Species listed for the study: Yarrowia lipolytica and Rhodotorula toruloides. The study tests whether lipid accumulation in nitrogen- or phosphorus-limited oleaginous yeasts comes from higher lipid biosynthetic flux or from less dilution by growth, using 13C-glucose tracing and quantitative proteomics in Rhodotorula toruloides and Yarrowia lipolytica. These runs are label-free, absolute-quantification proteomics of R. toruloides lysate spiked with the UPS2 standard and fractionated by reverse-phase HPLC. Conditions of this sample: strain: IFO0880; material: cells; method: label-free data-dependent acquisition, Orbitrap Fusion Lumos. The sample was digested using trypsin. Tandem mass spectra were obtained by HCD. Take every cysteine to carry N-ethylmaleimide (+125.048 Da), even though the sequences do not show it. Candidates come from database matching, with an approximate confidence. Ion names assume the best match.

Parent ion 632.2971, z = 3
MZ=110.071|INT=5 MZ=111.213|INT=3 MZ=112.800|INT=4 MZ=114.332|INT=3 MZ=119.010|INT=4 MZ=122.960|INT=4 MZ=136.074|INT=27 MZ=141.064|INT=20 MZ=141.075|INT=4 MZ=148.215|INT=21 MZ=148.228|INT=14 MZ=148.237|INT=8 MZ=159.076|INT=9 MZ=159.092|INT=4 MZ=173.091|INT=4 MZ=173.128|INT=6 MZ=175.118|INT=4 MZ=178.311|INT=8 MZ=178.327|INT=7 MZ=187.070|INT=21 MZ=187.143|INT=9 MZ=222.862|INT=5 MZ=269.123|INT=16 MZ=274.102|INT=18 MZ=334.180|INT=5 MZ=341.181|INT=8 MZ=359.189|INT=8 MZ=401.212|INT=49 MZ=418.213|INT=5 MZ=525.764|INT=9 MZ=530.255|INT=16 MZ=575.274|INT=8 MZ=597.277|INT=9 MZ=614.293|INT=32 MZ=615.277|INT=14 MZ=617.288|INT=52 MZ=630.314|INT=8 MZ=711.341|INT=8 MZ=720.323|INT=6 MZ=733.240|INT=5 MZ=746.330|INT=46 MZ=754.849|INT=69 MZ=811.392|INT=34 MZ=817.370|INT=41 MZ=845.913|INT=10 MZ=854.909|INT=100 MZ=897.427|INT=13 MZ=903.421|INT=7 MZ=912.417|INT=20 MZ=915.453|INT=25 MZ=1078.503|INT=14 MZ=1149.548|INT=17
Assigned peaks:
y3: 401.212
y4: 530.255
y5: 617.288
y6: 746.330
y7: 817.370
y12^2: 711.341
y13^2: 754.849
y14^2: 811.392
y15^2: 854.909
y16^2: 912.417
b2: 187.070
b3: 274.102
b6: 630.314
b9: 915.453
b10: 1078.503
b11: 1149.548
b11^2: 575.274
y15-18^2: 845.913
y16-18^2: 903.421
b9-18: 897.427
a2: 159.076
immonium Y: 136.074
Proposed peptide: ADSLSRPSTYAESEPRE (confidence 99%)
Elemental formula: C78H123N23O32 | Error: -0.5 ppm | Intensity explained: 71% | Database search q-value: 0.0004 | Order taken from the database: P7-T9, P15-E17